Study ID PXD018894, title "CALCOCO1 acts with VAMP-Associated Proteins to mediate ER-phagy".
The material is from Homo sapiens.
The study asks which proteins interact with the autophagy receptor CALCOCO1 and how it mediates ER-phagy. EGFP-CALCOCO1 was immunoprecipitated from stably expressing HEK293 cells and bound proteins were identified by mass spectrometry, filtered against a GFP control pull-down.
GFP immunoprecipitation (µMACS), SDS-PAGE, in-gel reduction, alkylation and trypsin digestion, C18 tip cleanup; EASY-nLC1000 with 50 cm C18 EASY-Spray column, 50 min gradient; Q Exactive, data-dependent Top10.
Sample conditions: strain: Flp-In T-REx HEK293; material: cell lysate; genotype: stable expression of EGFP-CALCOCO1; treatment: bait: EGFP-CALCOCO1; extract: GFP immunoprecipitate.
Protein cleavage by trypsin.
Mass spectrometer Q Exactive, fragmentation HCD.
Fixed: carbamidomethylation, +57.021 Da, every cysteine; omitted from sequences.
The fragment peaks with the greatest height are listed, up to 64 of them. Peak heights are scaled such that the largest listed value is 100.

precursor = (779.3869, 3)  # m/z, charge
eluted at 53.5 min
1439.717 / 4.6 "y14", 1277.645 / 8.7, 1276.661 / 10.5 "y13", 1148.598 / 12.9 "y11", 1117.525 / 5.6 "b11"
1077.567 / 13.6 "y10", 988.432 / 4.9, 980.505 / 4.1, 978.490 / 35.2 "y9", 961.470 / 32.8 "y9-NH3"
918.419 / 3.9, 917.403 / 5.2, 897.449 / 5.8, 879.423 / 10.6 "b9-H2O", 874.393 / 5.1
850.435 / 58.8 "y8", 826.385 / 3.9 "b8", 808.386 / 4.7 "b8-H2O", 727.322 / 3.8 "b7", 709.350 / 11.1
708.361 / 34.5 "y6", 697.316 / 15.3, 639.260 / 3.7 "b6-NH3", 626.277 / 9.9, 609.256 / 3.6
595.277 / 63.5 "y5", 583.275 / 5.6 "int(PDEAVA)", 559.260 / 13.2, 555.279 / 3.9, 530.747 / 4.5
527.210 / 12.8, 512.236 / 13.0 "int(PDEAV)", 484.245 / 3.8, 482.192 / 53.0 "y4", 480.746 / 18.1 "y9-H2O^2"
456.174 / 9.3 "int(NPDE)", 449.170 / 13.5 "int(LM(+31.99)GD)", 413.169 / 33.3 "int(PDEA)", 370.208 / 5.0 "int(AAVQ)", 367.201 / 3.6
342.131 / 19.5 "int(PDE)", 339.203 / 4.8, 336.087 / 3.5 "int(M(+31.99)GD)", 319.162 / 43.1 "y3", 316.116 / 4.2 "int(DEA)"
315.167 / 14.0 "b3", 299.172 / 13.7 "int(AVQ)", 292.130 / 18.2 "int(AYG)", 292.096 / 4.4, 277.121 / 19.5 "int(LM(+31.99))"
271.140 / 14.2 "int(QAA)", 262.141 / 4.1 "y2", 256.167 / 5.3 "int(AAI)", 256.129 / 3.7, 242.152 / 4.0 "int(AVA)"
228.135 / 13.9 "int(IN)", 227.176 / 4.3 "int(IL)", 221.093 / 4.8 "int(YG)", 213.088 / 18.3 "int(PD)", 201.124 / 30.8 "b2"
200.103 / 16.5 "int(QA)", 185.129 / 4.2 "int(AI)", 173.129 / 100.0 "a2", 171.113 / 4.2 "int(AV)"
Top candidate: SINPDEAVAYGAAVQAAILM(+31.99)GDK
Estimated probability: 0.90
Theoretical neutral mass: 2335.1366 Da; Precursor mass error: +1.0 ppm; Intensity explained: 86%; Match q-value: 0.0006; Order not fixed by the main ion series: S1-I2, P4-A7, D22-K23